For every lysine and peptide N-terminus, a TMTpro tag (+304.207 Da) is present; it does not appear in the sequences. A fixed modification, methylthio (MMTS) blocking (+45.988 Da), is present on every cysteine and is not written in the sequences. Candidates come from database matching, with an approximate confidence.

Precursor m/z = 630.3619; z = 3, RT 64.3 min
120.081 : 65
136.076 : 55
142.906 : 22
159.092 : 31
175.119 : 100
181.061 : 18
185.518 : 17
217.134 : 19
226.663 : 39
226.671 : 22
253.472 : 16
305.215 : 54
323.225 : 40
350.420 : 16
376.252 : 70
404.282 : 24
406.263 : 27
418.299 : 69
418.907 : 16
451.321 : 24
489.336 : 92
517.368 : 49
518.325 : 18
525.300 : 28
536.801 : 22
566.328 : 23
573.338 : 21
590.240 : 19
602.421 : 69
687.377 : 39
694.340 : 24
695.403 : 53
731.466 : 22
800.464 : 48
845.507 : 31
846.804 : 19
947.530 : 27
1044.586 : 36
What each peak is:
175.119: y1
573.338: y5
687.377: y6
800.464: y7
947.530: y8
1044.586: y9
376.252: b1
489.336: b2
602.421: b3
731.466: b4
845.507: b5
120.081: imm. F
305.215: tag ion
Possible identities:
1) AIIENPFLNGEVIR, 0.99
Molecular formula: C80[13C]7H142N20[15N]2O24
Mass error: -5.5 ppm
Explained intensity: 49%
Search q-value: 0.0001
Protein: 3-hydroxyacyl-CoA dehydrogenase type-2 (HSD17B10, Q99714)
Location: 239-252
Protein's organism: Homo sapiens
Cleavage: one end was not made by the enzyme
Residues the ladder does not order: G10-I13

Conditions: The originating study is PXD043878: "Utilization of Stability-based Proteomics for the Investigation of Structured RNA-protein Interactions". The sample derives from Homo sapiens. Sample details: strain: LNCaP; material: nuclear lysate. The proteins had been digested by trypsin. MS2 spectra: HCD, acquired on Orbitrap Exploris 480.